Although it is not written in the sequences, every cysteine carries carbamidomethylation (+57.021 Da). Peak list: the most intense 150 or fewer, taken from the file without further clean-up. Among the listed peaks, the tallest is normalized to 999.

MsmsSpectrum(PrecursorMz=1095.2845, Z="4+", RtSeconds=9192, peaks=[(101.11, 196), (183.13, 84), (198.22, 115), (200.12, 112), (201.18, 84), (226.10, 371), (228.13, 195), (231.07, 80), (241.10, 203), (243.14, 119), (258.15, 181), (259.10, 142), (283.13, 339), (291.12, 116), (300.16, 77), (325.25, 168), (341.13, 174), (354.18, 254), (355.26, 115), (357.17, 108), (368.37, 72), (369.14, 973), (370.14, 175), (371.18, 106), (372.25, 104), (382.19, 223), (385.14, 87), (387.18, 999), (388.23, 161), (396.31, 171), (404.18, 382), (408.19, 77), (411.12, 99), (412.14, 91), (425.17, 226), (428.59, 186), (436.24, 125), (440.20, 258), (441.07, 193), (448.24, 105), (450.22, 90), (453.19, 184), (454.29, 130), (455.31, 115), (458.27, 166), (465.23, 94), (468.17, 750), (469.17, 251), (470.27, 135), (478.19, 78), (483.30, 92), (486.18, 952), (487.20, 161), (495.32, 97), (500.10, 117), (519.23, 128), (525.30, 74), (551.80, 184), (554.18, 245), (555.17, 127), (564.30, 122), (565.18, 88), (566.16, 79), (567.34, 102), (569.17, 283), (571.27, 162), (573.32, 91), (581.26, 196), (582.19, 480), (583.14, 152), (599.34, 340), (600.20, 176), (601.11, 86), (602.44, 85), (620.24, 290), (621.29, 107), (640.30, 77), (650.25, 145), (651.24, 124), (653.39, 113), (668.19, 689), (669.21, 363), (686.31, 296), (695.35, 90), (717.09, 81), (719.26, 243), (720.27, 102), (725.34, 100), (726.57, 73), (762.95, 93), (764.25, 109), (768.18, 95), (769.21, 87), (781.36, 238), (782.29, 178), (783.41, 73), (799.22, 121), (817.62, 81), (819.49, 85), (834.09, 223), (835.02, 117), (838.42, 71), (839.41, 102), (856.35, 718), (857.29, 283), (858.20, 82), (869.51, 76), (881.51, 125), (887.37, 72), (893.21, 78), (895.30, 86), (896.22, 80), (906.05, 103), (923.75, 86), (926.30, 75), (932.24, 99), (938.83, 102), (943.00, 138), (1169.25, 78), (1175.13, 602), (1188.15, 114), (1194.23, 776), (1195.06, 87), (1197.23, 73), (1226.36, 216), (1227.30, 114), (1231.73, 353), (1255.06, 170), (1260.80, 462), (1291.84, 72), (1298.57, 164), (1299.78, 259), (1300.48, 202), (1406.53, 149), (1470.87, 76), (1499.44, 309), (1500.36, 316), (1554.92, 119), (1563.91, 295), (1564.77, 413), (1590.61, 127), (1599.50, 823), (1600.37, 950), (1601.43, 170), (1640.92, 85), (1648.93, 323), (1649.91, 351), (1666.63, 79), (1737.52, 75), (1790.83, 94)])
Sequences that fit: {"EEQVISLGPQVAEGENVFGVCHIFASFNDTFVHVTDLSGK with an M+1 precursor": "90%"}
Mods: only the fixed ones
Calculated monoisotopic mass: 4376.1060 Da
Bonds covered: 20 of 39
Precursor neutral mass: 4377.109 Da (M+1 peak)
Residues the ladder does not order: E1-Q3, L7-Q10, N16-V17, G19-F24, S26-F31, V32-H33, S38-K40
Annotated peaks: y(3) 291.12; y(4) 404.18; y(5) 519.23; y(6) 620.24; y(7) 719.26; y(9)(2+) 478.19; y(15) 1666.63; y(15)(2+) 834.09; y(16)(2+) 869.51; y(22)(2+) 1226.36; y(23)(2+) 1299.78; y(25)(2+) 1406.53; y(26)(2+) 1470.87; y(27)(2+) 1499.44; y(28)(2+) 1563.91; y(29)(2+) 1599.50; y(30)(2+) 1648.93; b(3) 387.18; b(4) 486.18; b(5) 599.34; b(5)(2+) 300.16; b(6) 686.31; b(2)-H2O 241.10; b(3)-H2O 369.14; b(4)-H2O 468.17; b(5)-H2O 581.26; b(5)-NH3 582.19; b(6)-H2O 668.19; b(7)-H2O 781.36; a(2) 231.07; b(8)-NH3 or y(8)-NH3 839.41; y(8) or b(8) 856.35; b(3)-H2O isotope 370.14; b(3) isotope 388.23; b(4)-H2O isotope 469.17; b(4) isotope 487.20; b(5)-NH3 isotope 583.14; b(5) isotope 600.20; y(6) isotope 621.29; b(6)-H2O isotope 669.21; y(7) isotope 720.27

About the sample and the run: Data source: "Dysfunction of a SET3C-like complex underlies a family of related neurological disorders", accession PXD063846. The specimen is from Mus musculus. The sample: material: cells; treatment: bait: wild-type EGFP-ANKRD11. For digestion, trypsin was used. The method of fragmentation was HCD. Fragment tolerance: 0.5 m/z.